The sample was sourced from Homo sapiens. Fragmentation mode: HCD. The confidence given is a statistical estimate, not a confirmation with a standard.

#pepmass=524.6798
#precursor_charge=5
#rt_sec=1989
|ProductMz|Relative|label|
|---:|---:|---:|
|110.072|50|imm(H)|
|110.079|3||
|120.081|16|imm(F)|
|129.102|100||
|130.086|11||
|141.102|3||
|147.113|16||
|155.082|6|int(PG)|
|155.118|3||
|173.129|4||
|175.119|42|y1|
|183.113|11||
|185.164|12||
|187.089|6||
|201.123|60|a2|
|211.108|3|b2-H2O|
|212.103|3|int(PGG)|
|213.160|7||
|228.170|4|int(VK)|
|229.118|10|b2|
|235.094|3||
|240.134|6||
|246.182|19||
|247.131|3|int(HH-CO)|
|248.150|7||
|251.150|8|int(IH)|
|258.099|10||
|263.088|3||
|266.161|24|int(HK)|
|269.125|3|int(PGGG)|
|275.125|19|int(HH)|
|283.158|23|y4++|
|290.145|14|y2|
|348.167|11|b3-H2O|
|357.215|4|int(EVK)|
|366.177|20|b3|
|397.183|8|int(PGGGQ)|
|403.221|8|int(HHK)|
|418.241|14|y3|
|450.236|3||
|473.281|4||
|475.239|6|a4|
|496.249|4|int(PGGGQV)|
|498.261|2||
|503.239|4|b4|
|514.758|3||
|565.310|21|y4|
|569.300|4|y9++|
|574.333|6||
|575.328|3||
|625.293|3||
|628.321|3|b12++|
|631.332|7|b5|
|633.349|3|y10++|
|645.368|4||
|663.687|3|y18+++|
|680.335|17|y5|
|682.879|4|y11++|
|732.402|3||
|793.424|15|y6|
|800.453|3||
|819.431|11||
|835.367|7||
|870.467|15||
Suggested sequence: N(+0.98)IHHKPGGGQVEVKSEKLDFKDR
Confidence: confident, 99%
PTMs: deamidation on N1; Precursor error: +2.3 ppm; Intensity explained: 60%; Protein: Microtubule-associated protein tau (MAPT, P10636); Residues the ladder does not order: N1-I2, P6-E12, S15-K17